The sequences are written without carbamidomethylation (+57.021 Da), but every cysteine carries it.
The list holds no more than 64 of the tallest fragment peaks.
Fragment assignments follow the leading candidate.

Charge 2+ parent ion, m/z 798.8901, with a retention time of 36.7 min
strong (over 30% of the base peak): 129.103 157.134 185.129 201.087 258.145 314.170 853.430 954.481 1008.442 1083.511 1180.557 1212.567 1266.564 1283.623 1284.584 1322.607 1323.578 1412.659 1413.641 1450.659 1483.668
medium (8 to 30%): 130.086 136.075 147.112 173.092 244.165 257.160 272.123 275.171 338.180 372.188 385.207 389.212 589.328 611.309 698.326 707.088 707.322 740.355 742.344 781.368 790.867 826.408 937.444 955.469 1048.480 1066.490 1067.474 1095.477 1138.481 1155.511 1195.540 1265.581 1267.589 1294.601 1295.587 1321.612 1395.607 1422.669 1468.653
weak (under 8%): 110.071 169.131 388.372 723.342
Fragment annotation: 147.112 -> y1 +K, 275.171 -> y2 +Q, 389.212 -> y3 +N, 589.328 -> y5 +SL, 740.355 -> y6 +E[+21.9819], 853.430 -> y7 +I, 954.481 -> y8 +T, 1083.511 -> y9 +E, 1212.567 -> y10 +E, 1283.623 -> y11 +A, 1412.659 -> y12 +E, 1483.668 -> y13 +A, 742.344 -> y13++, 185.129 -> b2 +LA, 314.170 -> b3 +E, 385.207 -> b4 +A, 1008.442 -> b9, 1095.477 -> b10 +S, 1322.607 -> b12 +LN, 1450.659 -> b13 +Q, 129.103 -> y1-H2O, 130.086 -> y1-NH3, 257.160 -> y2-H2O, 258.145 -> y2-NH3, 372.188 -> y3-NH3, 937.444 -> y8-NH3, 1066.490 -> y9-NH3, 1195.540 -> y10-NH3, 1265.581 -> y11-H2O, 1266.564 -> y11-NH3, 1395.607 -> y12-NH3, 157.134 -> a2, 1294.601 -> a12, 1422.669 -> a13, 173.092 -> AE-CO internal, 201.087 -> AE internal, 272.123 -> AEA internal
Call: LAEAEETIESLNQK with a sodium ion in place of a proton (+21.982 Da) (unlocalised) (0.90)
Source protein: Myosin heavy chain, muscle isoform X13 (LOC409843, A0A7M7IMM0)
Residues: 1401-1414
Protein's organism: Apis mellifera
Observed mass: 1595.766 Da

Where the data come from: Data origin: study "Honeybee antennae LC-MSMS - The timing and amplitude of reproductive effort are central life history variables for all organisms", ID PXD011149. Organism(s): Apis mellifera. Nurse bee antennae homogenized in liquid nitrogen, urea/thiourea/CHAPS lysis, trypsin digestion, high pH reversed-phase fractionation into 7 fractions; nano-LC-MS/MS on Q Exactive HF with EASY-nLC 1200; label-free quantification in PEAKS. Enzyme: trypsin.